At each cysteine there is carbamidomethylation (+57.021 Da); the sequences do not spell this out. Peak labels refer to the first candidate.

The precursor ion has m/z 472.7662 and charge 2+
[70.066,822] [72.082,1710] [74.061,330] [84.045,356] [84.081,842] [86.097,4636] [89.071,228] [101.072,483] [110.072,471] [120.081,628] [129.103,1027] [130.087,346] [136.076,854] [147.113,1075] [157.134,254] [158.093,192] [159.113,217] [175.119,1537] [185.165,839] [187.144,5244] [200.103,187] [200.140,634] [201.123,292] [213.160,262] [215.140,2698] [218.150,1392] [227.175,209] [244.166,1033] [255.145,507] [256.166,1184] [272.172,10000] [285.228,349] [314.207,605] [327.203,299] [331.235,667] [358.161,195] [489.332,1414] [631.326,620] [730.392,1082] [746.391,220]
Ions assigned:
175.12: y1
272.17: y2
631.33: y5
730.39: y6
215.14: b2
314.21: b3
158.09: y1-NH3
255.15: y2-NH3
74.06: a1
187.14: a2
185.17: internal LV-CO
213.16: internal LV
70.07: P immonium
72.08: V immonium
86.10: L/I immonium
Call: TLVIMDPR, 95%
Matched intensity: 68% | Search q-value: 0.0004

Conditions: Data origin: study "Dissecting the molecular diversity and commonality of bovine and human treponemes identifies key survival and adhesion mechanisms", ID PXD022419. For digestion, trypsin was used. Note that the instrument was Q Exactive.